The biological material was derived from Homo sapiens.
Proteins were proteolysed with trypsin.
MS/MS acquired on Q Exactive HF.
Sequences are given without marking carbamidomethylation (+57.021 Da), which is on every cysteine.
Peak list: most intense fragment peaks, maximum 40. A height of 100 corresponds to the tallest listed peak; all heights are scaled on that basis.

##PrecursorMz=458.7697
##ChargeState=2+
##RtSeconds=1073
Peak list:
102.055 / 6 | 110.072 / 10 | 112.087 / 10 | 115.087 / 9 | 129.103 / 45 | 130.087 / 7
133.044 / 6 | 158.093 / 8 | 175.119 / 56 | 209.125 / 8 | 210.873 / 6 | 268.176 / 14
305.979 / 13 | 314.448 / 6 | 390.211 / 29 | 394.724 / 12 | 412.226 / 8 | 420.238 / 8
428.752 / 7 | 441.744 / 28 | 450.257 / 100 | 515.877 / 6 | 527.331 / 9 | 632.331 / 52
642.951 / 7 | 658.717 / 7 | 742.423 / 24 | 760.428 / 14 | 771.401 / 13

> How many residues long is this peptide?
It contains 7 residues.

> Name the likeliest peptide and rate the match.
KRLESQR
Probability: 98%

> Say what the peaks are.
175.119,y1
390.211,y3
632.331,y5
394.724,y6++
527.331,b4
742.423,b6
158.093,y1-NH3
268.176,b2-NH3
450.257,p-NH3++
102.055,imm(E)
112.087,imm(R-NH3)